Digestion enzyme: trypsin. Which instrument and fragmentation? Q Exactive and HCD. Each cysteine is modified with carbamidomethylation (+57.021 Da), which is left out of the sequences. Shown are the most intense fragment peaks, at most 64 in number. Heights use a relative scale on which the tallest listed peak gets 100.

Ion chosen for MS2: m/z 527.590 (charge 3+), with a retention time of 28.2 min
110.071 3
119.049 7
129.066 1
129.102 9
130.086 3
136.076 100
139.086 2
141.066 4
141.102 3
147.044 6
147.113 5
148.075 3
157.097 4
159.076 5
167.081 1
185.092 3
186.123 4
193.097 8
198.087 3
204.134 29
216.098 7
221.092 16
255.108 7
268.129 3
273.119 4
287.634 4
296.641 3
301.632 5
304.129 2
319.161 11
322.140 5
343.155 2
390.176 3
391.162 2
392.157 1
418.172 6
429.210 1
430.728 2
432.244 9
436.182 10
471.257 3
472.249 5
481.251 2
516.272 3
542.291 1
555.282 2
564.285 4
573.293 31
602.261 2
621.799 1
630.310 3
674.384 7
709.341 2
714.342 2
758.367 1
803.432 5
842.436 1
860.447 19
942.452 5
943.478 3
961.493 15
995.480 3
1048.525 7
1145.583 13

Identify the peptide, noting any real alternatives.
YGTNPSTGEK[+114.0429]LDGK
P(correct): 99%

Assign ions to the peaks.
y1-H2O+ 129.10 | y1-NH3+ 130.09 | imm. Y 136.08 | GT-H2O internal 141.07 | y1+ 147.11 | PS-CO internal 157.10 | GT internal 159.08 | PS-H2O internal 167.08 | PS internal 185.09 | y2-H2O+ 186.12 | a2+ 193.10 | TN-H2O internal 198.09 | y2+ 204.13 | TN internal 216.10 | b2+ 221.09 | GTN-H2O internal 255.11 | GTN internal 273.12 | b3-H2O+ 304.13 | y3+ 319.16 | b3+ 322.14 | b4-H2O+ 418.17 | GEK[+114.0429] internal 429.21 | y7++ 430.73 | y4+ 432.24 | b4+ 436.18 | K[+114.0429]LD internal 471.26 | y8-H2O++ 472.25 | y8++ 481.25 | GEK[+114.0429]L internal 542.29 | y10-H2O++ 564.29 | y10++ 573.29 | b6-H2O+ 602.26 | y11-NH3++ 621.80 | y11++ 630.31 | y5+ 674.38 | PSTGEK[+114.0429] internal 714.34 | y6+ 803.43 | y7-H2O+ 842.44 | y7+ 860.45 | y8-H2O+ 943.48 | y8+ 961.49 | y9+ 1048.53 | y10+ 1145.58

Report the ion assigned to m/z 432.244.
Identity of m/z 432.244: y4+ - the last 4 residues (LDGK), charge 1+.